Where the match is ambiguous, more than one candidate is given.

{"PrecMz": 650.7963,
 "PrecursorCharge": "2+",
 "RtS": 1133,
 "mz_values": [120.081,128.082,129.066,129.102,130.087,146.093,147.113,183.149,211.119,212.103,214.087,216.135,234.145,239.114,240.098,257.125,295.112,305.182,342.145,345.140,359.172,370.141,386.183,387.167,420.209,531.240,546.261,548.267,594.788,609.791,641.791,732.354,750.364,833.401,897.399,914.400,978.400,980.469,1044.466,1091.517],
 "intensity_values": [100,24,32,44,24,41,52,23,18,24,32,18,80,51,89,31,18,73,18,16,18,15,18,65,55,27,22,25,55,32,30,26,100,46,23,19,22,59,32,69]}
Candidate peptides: {"QQFM[+15.9949]TTQDASK": 0.99}
Chemical formula: C53H85N15O21S
Monoisotopic mass: 1299.5765 Da
Intensity explained: 72%
Precursor neutral mass: 1299.578 Da
Residues whose order the peaks leave open: none
Ion assignments: 147.113 is y(1), 234.145 is y(2), 305.182 is y(3), 420.209 is y(4), 548.267 is y(5), 750.364 is y(7), 897.399 is y(8), 1044.466 is y(9), 257.125 is b(2), 129.102 is y(1)-H2O, 130.087 is y(1)-NH3, 216.135 is y(2)-H2O, 531.240 is y(5)-NH3, 732.354 is y(7)-H2O, 833.401 is y(8)-CH4SO, 980.469 is y(9)-CH4SO, 239.114 is b(2)-H2O, 240.098 is b(2)-NH3, 386.183 is b(3)-H2O, 387.167 is b(3)-NH3, 978.400 is b(8)-H2O, 641.791 is precursor-H2O++, 295.112 is internal FM[+15.9949], 345.140 is internal TQD, 120.081 is immonium F

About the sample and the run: This one is from Homo sapiens. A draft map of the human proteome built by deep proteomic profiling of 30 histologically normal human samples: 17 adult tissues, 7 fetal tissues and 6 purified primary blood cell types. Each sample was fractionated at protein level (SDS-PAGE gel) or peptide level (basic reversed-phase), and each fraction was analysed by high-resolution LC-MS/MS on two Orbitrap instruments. Conditions of this sample: clinical group: histologically normal; time: adult; material: pancreas; extract: basic reversed-phase peptide fractionation; method: basic reversed-phase fractionation, LTQ Orbitrap Elite; fraction: 22. Proteins were digested with trypsin. Fragmented using HCD.